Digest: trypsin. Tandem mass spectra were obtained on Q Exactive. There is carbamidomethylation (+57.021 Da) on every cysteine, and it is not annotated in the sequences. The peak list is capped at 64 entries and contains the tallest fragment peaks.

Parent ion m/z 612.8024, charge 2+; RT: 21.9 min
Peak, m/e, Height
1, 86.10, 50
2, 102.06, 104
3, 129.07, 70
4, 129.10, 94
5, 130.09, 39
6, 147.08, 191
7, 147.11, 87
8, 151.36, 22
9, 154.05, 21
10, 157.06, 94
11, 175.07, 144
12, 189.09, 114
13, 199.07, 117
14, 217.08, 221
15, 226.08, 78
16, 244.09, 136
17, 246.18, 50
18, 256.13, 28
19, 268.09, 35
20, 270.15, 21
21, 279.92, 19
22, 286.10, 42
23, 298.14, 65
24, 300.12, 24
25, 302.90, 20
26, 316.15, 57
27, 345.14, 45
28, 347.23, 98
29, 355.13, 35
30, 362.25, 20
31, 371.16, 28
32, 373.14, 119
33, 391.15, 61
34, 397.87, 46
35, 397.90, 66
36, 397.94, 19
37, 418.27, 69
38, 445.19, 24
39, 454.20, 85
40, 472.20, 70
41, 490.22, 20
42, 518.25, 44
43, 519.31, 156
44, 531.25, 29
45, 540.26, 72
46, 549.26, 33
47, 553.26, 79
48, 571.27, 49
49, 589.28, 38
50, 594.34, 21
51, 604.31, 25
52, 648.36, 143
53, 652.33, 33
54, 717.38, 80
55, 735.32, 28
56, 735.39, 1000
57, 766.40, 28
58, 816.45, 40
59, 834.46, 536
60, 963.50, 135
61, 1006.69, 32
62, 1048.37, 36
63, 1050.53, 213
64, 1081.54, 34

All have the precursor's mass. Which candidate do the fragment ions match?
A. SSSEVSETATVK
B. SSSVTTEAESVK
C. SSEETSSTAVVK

SSSEVSETATVK, option A.

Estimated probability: 99%
Annotation: immonium E (102.06), y1-H2O (129.10), y1-NH3 (130.09), a2 (147.08), y1 (147.11), b2-H2O (157.06), b2 (175.07), internal SE-CO (189.09), internal SE-H2O (199.07), internal SE (217.08), b3-H2O (244.09), y2 (246.18), internal SEV-H2O (298.14), internal SEV (316.15), y3 (347.23), b4-H2O (373.14), b4 (391.15), y4 (418.27), internal EVSE (445.19), b5-H2O (472.20), b5 (490.22), y5 (519.31), y6 (648.36), y7-H2O (717.38), y7 (735.39), y8-H2O (816.45), y8 (834.46), y9 (963.50), y10 (1050.53)